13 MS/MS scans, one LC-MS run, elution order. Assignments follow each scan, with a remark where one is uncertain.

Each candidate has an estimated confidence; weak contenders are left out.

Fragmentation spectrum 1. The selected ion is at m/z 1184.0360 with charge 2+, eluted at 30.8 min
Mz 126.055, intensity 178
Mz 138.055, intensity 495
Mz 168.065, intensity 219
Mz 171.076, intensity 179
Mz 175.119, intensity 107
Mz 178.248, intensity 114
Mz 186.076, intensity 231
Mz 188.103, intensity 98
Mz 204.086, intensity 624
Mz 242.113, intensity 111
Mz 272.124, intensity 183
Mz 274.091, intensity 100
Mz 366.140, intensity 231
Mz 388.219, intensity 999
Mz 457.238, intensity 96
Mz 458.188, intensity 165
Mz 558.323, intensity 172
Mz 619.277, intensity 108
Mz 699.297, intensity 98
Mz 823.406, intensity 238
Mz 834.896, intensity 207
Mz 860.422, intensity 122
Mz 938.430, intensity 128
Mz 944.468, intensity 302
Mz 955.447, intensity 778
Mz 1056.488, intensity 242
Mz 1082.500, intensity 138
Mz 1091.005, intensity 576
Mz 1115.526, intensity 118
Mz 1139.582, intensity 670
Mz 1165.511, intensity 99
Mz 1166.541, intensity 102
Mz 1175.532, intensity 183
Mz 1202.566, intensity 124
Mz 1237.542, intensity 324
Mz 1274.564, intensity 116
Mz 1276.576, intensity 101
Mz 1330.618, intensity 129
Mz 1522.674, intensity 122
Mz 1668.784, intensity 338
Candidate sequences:
#1 GEP[Oxidation]GTPGSP[Oxidation]GPAGASGNP[Oxidation]GTDGIP[Oxidation]GAK | very low
Identified fragments: int P[Oxidation]G (171.076) | int PGS (242.113) | a_3 (272.124) | y_4 (388.219) | b_5 (458.188) | y_6 (558.323) | b_8 (699.297) | y_19++ (834.896) | y_10 (944.468) | y_22++ (955.447) | y_25-NH3++ (1082.500) | y_25++ (1091.005) | y_12 (1115.526) | b_14 (1165.511) | prec-NH3++ (1175.532) | y_13 (1202.566) | y_15 (1330.618) | y_19 (1668.784)

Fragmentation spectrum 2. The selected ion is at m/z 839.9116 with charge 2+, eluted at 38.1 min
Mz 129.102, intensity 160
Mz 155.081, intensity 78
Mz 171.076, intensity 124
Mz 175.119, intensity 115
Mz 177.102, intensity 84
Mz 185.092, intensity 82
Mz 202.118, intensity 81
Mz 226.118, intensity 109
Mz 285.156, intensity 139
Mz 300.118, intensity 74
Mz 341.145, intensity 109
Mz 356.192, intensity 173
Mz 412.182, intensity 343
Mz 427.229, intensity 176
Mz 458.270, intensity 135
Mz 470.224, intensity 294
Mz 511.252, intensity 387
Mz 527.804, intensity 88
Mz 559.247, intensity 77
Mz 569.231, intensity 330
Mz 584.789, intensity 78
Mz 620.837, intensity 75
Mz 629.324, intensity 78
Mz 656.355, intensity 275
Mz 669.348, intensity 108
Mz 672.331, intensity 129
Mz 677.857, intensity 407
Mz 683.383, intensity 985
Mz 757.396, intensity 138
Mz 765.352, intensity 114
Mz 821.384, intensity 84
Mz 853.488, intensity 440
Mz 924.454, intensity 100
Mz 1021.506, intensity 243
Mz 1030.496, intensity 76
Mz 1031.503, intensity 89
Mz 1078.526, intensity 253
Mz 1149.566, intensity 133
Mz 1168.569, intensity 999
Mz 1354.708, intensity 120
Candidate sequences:
#1 DPGAAVPGAAN[Deamidated]ASAQQPR | low
Identified fragments: y_1 (175.119) | a_2 (185.092) | int PGA (226.118) | b_4 (341.145) | b_5 (412.182) | b_6 (511.252) | y_12++ (584.789) | y_7 (757.396) | y_12 (1168.569)

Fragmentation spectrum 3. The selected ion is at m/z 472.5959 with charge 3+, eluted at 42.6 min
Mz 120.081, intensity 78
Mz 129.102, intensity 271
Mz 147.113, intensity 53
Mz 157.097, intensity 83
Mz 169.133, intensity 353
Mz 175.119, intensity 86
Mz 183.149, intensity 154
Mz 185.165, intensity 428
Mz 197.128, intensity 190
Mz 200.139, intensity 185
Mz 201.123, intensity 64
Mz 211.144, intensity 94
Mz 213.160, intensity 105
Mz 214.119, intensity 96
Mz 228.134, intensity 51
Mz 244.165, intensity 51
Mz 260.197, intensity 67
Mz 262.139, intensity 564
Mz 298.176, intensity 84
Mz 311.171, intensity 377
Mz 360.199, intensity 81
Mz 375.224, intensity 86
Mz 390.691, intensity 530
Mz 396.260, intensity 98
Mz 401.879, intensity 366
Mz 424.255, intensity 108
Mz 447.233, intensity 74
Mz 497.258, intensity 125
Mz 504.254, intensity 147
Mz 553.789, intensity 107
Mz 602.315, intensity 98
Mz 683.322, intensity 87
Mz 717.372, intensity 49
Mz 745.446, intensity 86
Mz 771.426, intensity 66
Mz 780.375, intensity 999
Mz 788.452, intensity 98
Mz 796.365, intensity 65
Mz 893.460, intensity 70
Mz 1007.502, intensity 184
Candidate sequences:
#1 VIPVNLPGEHGQR | high
Identified fragments: int PV-CO (169.133) | y_1 (175.119) | int IP-CO (183.149) | a_2 (185.165) | int PV (197.128) | int NL-CO (200.139) | int IP (211.144) | b_2 (213.160) | int VN (214.119) | int NL (228.134) | int PVN (311.171) | y_3 (360.199) | y_7++ (390.691) | y_11+++ (401.879) | int IPVN (424.255) | y_8++ (447.233) | y_4 (497.258) | y_9++ (504.254) | y_10++ (553.789) | y_11++ (602.315) | y_6 (683.322) | y_7 (780.375) | y_8 (893.460) | y_9 (1007.502)

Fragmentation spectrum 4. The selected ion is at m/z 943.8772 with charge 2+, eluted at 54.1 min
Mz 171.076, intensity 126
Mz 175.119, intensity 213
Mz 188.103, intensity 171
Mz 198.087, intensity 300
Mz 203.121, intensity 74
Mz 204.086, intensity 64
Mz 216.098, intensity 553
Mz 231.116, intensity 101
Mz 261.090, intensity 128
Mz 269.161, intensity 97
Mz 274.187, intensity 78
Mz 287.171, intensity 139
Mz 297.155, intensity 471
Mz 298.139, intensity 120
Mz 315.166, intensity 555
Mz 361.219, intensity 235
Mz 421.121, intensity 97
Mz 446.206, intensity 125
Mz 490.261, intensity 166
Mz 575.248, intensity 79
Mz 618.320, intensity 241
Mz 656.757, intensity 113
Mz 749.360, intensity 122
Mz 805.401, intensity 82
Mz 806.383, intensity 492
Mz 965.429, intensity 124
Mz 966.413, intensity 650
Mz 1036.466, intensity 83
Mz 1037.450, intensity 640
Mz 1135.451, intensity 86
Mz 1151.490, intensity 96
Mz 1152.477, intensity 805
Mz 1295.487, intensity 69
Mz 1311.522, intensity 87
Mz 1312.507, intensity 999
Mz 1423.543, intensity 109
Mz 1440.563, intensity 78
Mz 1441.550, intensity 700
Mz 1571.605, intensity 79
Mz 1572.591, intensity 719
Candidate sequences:
#1 NTVMEC[Carbamidomethyl]DAC[Carbamidomethyl]GMQQ[Deamidated]SVR | high
Identified fragments: y_1 (175.119) | a_2 (188.103) | b_2-H2O (198.087) | int VM-CO (203.121) | b_2 (216.098) | int VM (231.116) | int ME (261.090) | y_2 (274.187) | a_3 (287.171) | b_3-H2O (297.155) | b_3-NH3 (298.139) | b_3 (315.166) | y_3 (361.219) | int MEC[Carbamidomethyl] (421.121) | b_4 (446.206) | y_4 (490.261) | b_5 (575.248) | y_5 (618.320) | y_11++ (656.757) | y_6 (749.360) | y_7 (806.383) | y_8 (966.413) | y_9 (1037.450) | y_10-NH3 (1135.451) | y_10 (1152.477) | y_11-NH3 (1295.487) | y_11 (1312.507) | y_12-H2O (1423.543) | y_12 (1441.550) | y_13 (1572.591)

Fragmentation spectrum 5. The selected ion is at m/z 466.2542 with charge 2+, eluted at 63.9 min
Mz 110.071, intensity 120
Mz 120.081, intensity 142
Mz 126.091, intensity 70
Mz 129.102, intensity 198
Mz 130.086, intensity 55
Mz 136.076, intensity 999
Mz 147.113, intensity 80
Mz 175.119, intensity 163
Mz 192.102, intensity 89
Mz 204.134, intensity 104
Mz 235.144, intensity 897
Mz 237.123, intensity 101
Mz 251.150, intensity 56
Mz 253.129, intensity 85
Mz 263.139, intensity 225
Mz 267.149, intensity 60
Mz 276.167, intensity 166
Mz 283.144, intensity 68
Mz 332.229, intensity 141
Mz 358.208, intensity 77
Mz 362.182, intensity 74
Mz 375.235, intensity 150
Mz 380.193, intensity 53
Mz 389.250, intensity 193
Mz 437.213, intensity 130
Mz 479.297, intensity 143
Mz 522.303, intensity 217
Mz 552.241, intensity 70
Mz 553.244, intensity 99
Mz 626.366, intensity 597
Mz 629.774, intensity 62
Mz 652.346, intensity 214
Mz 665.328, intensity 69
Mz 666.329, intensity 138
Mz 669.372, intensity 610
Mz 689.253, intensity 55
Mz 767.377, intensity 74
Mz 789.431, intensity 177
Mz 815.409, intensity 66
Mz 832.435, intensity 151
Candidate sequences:
#1 VYFFK[Carbamyl]GK | fairly high
Identified fragments: F immonium (120.081) | y_1-H2O (129.102) | y_1-NH3 (130.086) | Y immonium (136.076) | y_1 (147.113) | y_2 (204.134) | a_2 (235.144) | b_2 (263.139) | y_3-NH3 (358.208) | y_3 (375.235) | y_4 (522.303) | y_5-NH3 (652.346) | y_5 (669.372) | y_6-NH3 (815.409) | y_6 (832.435)

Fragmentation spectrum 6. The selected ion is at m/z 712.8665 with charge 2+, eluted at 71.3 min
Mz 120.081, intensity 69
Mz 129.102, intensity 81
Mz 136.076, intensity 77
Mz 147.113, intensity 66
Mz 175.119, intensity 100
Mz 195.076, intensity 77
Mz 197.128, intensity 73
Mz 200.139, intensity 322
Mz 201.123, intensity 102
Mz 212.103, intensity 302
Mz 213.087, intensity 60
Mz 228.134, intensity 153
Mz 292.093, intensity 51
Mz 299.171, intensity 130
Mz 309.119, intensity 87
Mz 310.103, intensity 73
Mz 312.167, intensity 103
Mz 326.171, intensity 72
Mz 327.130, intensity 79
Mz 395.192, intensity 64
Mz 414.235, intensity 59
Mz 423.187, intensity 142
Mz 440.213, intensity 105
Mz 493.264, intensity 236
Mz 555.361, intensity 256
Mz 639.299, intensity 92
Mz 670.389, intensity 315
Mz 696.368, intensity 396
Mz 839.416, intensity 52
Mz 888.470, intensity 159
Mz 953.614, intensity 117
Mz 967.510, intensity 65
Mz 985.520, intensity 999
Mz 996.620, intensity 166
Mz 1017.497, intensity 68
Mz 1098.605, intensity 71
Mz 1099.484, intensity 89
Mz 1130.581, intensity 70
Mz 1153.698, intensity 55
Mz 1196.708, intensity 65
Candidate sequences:
#1 NPN[Deamidated]LPPETVDSLK | medium
#2 N[Deamidated]PNLPPETVDSLK | very low
Identified fragments (best match): y_1-H2O (129.102) | y_1 (147.113) | b_2-NH3 (195.076) | int TV (201.123) | b_2 (212.103) | int PN[Deamidated] (213.087) | b_3-H2O (309.119) | b_3-NH3 (310.103) | int PN[Deamidated]L (326.171) | b_3 (327.130) | b_4-NH3 (423.187) | b_4 (440.213) | y_9++ (493.264) | int PPETVD (639.299) | y_8 (888.470) | y_9-H2O (967.510) | y_9 (985.520) | y_10 (1098.605)

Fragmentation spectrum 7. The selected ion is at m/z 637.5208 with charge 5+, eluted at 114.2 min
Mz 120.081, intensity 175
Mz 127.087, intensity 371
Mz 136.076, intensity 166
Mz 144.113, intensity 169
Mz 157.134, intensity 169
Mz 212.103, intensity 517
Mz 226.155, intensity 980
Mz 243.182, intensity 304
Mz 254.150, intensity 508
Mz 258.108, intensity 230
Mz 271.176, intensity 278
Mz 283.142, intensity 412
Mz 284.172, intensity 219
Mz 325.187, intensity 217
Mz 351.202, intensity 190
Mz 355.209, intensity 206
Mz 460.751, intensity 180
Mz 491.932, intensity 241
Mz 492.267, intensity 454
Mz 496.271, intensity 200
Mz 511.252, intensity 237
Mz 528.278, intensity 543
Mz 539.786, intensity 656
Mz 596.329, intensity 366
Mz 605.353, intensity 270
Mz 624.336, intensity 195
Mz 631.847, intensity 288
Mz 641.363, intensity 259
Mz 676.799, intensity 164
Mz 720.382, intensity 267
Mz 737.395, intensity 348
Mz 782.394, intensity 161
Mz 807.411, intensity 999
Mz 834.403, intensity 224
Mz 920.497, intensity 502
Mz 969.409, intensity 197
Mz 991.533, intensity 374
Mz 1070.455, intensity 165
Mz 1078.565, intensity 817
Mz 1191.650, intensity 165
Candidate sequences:
#1 [Carbamyl]-KVADALTNAVAHVDDM[Oxidation]PNALSALSDLHAHK | fairly high
Identified fragments: b_2-H2O++ (127.087) | a_1 (144.113) | int PN (212.103) | a_2 (243.182) | b_2-NH3 (254.150) | int ADA (258.108) | b_2 (271.176) | int PNA (283.142) | y_2 (284.172) | b_3-NH3 (325.187) | y_3 (355.209) | y_8++ (460.751) | y_14+++ (491.932) | y_4 (492.267) | y_9++ (496.271) | b_5-NH3 (511.252) | b_5 (528.278) | y_10++ (539.786) | y_11++ (596.329) | y_5 (605.353) | b_6-NH3 (624.336) | y_12++ (631.847) | b_6 (641.363) | y_6 (720.382) | y_14++ (737.395) | b_15++ (782.394) | y_7 (807.411) | y_8 (920.497) | y_9 (991.533) | y_10 (1078.565) | y_11 (1191.650)

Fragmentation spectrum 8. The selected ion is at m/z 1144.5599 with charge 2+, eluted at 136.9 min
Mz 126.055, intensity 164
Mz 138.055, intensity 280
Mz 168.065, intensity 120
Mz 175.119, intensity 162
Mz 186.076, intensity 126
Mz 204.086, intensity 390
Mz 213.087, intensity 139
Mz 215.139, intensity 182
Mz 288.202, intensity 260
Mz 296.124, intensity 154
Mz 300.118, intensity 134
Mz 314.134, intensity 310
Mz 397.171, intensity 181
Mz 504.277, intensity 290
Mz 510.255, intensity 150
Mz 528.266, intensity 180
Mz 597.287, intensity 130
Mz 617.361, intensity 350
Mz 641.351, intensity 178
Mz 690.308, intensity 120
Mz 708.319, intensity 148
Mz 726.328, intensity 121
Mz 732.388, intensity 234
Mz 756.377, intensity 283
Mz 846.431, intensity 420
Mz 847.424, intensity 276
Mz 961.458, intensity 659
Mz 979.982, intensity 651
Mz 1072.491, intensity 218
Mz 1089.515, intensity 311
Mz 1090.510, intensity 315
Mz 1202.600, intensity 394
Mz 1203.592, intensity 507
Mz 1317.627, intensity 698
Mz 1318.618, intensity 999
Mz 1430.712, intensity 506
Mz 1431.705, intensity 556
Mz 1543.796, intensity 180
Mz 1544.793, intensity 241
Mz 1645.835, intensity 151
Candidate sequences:
#1 EISPDTTLLDLQ[Deamidated]N[Deamidated]NDISELR | low
#2 EISPDTTLLDLQ[Deamidated]NN[Deamidated]DISELR | very low
Identified fragments (best match): y_1 (175.119) | int PD (213.087) | a_2 (215.139) | y_2 (288.202) | int PDT-H2O (296.124) | int SPD (300.118) | int PDT (314.134) | y_4 (504.277) | int PDTTL (528.266) | y_5 (617.361) | int PDTTLL (641.351) | b_7-H2O (726.328) | y_6 (732.388) | y_7 (846.431) | y_8 (961.458) | y_17++ (979.982) | y_9-H2O (1072.491) | y_9 (1090.510) | y_10 (1203.592) | y_11 (1318.618) | y_12 (1431.705) | y_13 (1544.793) | y_14 (1645.835)

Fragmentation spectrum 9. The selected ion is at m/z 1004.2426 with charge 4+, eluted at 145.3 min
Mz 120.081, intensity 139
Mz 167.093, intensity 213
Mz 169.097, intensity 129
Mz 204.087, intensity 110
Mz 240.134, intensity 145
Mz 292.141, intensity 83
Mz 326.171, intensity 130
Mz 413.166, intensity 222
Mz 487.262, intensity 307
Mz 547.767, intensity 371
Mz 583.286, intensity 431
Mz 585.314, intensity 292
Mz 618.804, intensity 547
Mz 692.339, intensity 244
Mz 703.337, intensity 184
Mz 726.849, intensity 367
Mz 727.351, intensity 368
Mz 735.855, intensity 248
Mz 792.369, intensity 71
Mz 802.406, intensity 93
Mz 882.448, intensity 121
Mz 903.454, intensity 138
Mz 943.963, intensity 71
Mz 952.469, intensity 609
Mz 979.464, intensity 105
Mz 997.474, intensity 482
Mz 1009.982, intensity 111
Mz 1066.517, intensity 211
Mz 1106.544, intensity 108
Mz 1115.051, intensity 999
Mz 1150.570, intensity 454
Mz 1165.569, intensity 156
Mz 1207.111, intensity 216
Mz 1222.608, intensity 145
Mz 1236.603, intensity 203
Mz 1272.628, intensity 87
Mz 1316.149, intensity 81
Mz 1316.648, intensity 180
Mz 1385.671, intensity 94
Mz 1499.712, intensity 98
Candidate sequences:
#1 H[Carbamidomethyl]PPPVPAEDPAAFSMLAPLDPLGHNYGVYTVTDQSPR | medium
#2 [Carbamidomethyl]-HPPPVPAEDPAAFSMLAPLDPLGHNYGVYTVTDQSPR | very low
Identified fragments (best match): F immonium (120.081) | a_1 (167.093) | int PA (169.097) | int PAA (240.134) | b_2 (292.141) | int PLD (326.171) | int PAED (413.166) | y_4 (487.262) | b_10++ (547.767) | b_11++ (583.286) | b_5 (585.314) | b_12++ (618.804) | b_13++ (692.339) | y_6 (703.337) | b_14-H2O++ (726.849) | b_14-H2O++ isotope (727.351) | b_14++ (735.855) | b_15-H2O++ (792.369) | y_7 (802.406) | b_8 (882.448) | y_8 (903.454) | y_17-NH3++ (943.963) | y_17++ (952.469) | b_9-H2O (979.464) | b_9 (997.474) | y_18++ (1009.982) | y_9 (1066.517) | y_20-NH3++ (1106.544) | y_20++ (1115.051) | y_21++ (1150.570) | b_11 (1165.569) | y_22++ (1207.111) | y_11 (1222.608) | b_12 (1236.603) | y_23++ (1272.628) | y_24++ (1316.149) | y_24++ isotope (1316.648) | y_12 (1385.671) | y_13 (1499.712)

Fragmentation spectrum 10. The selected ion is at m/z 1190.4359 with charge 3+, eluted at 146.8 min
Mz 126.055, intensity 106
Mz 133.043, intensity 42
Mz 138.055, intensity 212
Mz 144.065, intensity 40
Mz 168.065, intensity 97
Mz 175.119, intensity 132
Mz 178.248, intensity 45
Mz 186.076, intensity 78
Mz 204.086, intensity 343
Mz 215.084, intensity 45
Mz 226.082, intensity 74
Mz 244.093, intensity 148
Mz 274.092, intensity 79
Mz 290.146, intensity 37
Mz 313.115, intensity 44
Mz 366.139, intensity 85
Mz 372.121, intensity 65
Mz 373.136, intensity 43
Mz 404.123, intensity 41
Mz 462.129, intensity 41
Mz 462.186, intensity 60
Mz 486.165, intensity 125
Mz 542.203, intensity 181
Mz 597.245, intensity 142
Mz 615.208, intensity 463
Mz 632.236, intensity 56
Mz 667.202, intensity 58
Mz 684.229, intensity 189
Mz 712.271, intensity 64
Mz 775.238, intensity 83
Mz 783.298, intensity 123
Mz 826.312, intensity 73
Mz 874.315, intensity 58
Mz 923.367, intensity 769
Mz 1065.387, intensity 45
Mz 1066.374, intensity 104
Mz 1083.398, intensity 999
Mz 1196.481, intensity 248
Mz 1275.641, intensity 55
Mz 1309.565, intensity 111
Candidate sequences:
#1 C[Pyro-carbamidomethyl]VENEC[Carbamidomethyl]VC[Carbamidomethyl]DEGFTGEDC[Carbamidomethyl]SELIC[Carbamidomethyl]PNDC[Carbamidomethyl]FDR | medium
Identified fragments: C(cam) immonium (133.043) | y_1 (175.119) | a_2 (215.084) | int EN-H2O (226.082) | int EN (244.093) | y_2 (290.146) | b_3 (372.121) | int ENE (373.136) | int NEC[Carbamidomethyl] (404.123) | int C[Carbamidomethyl]DEG (462.129) | y_7++ (462.186) | b_4 (486.165) | y_8++ (542.203) | y_4 (597.245) | b_5 (615.208) | y_5 (712.271) | b_6 (775.238) | y_6 (826.312) | b_7 (874.315) | y_7 (923.367) | y_8-H2O (1065.387) | y_8-NH3 (1066.374) | y_8 (1083.398) | y_9 (1196.481) | y_10 (1309.565)

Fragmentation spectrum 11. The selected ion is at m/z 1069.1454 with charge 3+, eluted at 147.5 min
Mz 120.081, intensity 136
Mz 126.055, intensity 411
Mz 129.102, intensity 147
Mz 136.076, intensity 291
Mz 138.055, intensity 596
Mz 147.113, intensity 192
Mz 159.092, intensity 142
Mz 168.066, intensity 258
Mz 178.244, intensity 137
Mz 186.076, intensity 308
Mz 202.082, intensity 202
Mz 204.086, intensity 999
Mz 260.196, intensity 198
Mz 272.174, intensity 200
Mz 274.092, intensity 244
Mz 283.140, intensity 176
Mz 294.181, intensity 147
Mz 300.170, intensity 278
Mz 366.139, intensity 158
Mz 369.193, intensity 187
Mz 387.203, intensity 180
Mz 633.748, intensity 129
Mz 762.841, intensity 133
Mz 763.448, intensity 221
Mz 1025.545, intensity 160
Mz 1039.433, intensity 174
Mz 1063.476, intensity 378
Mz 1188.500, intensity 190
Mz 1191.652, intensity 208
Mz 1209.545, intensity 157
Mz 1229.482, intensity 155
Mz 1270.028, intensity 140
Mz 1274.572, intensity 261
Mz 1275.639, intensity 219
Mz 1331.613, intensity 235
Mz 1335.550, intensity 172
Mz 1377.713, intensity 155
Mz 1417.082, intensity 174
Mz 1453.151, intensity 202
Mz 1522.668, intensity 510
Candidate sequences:
#1 NSVDELNNNVEAVSQTSSSSFQYMYLLK, carrying a calcium ion in place of two protons (+37.947 Da) at an undetermined site | low
Identified fragments: F immonium (120.081) | y_1-H2O (129.102) | Y immonium (136.076) | y_1 (147.113) | b_2 (202.082) | y_2 (260.196) | b_3-H2O (283.140) | prec-NH3+++ (1063.476) | y_22++ (1274.572) | y_25++ (1453.151)

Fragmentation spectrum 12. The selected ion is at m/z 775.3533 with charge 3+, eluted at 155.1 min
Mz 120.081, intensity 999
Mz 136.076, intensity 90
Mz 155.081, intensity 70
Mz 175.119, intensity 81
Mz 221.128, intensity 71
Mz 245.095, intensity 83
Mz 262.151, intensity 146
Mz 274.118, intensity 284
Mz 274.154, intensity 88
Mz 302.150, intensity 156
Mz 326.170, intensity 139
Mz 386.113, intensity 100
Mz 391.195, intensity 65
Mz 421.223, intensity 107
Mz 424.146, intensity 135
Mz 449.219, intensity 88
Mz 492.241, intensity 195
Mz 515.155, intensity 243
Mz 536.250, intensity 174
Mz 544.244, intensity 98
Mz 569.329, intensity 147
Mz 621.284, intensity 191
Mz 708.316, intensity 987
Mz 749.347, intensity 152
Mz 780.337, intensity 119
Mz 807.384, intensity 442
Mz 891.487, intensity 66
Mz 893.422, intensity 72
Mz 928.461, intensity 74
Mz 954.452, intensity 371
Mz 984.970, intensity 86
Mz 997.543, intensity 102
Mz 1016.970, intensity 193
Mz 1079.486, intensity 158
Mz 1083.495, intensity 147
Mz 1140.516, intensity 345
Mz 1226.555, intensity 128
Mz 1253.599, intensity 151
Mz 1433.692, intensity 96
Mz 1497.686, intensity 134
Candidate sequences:
#1 [Carbamyl]-TFPGFFSPM[Oxidation]LGEFVSETESR | low
#2 [Carbamyl]-TFPGFFSP[Oxidation]MLGEFVSETESR | very low
Identified fragments (best match): F immonium (120.081) | int PG (155.081) | y_1 (175.119) | int PM[Oxidation] (245.095) | y_2 (262.151) | b_2-H2O (274.118) | int FPG (302.150) | y_3 (391.195) | int FPGF (449.219) | y_4 (492.241) | int PGFFS (536.250) | int PM[Oxidation]LGE (544.244) | y_5 (621.284) | y_6 (708.316) | y_13++ (749.347) | y_7 (807.384) | y_8 (954.452) | y_18-CH4SO++ (984.970) | y_18++ (1016.970) | y_9 (1083.495) | y_10 (1140.516) | y_11 (1253.599) | y_13-CH4SO (1433.692) | y_13 (1497.686)

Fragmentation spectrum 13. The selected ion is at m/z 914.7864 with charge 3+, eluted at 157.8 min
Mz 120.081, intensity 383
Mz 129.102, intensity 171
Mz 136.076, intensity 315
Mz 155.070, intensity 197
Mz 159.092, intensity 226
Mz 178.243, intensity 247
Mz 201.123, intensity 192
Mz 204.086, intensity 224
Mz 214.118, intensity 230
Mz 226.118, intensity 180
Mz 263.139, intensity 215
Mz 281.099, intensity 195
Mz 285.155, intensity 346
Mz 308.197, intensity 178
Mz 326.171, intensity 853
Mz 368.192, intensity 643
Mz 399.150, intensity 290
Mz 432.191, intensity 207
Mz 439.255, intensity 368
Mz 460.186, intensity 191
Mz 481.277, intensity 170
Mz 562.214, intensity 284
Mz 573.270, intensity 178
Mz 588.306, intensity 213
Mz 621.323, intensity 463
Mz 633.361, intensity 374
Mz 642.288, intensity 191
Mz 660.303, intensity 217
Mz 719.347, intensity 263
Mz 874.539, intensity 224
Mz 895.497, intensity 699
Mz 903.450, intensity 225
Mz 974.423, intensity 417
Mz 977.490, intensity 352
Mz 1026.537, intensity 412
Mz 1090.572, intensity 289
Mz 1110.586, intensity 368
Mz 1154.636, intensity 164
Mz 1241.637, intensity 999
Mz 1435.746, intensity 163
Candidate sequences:
#1 [Carbamyl]-AVAFQDC[Carbamidomethyl]PVDLFFVLDTSESVALR | low
Identified fragments: F immonium (120.081) | b_2 (214.118) | b_3 (285.155) | y_9 (977.490) | y_10 (1090.572)

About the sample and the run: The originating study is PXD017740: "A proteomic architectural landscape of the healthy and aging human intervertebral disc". Source species: Homo sapiens. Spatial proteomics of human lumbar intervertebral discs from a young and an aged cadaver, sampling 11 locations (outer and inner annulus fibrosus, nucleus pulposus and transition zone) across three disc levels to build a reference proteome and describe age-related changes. Experimental condition: material: intervertebral disc; extract: 4M guanidine hydrochloride extract, tryptic peptides; fraction: high pH reversed-phase fraction 2. Protease used: trypsin. Note that the data were acquired on Orbitrap Fusion Lumos with HCD fragmentation.